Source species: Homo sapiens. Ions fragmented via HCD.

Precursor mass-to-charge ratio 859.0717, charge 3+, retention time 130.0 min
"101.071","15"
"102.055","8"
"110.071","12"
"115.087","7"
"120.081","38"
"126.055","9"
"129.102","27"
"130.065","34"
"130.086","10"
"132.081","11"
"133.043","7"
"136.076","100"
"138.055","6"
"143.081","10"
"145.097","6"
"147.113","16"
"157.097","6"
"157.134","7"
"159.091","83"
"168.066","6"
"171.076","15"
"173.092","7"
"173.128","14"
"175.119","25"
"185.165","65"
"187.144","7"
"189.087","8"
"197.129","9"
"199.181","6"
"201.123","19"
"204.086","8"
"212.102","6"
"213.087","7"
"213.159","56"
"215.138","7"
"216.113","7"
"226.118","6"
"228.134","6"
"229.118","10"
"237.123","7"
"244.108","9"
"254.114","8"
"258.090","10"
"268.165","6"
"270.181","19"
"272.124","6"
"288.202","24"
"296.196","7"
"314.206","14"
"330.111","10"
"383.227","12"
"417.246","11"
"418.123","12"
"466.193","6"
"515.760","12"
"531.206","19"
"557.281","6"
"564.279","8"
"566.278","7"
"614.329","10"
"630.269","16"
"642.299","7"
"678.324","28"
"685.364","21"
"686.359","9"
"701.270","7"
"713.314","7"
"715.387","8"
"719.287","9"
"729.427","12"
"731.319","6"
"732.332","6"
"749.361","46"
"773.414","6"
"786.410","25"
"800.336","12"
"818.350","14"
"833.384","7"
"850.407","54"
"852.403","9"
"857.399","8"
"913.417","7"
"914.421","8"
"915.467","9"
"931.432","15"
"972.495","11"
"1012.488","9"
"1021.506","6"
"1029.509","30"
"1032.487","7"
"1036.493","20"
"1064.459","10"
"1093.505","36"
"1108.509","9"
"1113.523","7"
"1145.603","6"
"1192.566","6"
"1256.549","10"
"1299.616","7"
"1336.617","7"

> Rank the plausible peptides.
LVTSPC(+57.02)C(+57.02)IVTSTYGWTANM(+15.99)ERI (high, 99%)

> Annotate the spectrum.
136.076  imm(Y)
159.091  imm(W)
185.165  a2
213.159  b2
850.407  y7
749.361  y6
1093.505  y9
1029.509  y9-CH4SO
678.324  y5
786.410  y7-CH4SO
288.202  y2
685.364  y6-CH4SO
1036.493  y8
201.123  internal VT
531.206  internal PC(+57.02)C(+57.02)I
630.269  internal PC(+57.02)C(+57.02)IV
931.432  b8
171.076  internal TS-H2O
314.206  b3
173.128  internal VT-CO
818.350  b7
383.227  b4-H2O
800.336  b7-H2O
418.123  internal PC(+57.02)C(+57.02)
417.246  y3
258.090  internal PC(+57.02)
1012.488  b9-H2O
244.108  internal GW
564.279  y4
102.055  imm(E)
189.087  internal TS
914.421  b8-H2O M+1
913.417  b8-H2O
133.043  imm(C(cam))
833.384  y7-NH3
216.113  internal GW-CO
296.196  b3-H2O
173.092  internal TA
731.319  internal PC(+57.02)C(+57.02)IVT
145.097  internal TA-CO
732.332  y6-NH3
1192.566  y10-CH4SO

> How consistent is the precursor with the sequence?
With a calculated m/z of 859.0712, the error comes to +0.6 ppm.

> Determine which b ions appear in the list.
b2, b3, b7 and b8.

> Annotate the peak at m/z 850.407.
m/z 850.407, ion y7, the last 7 residues (TANMERI), charge 1+.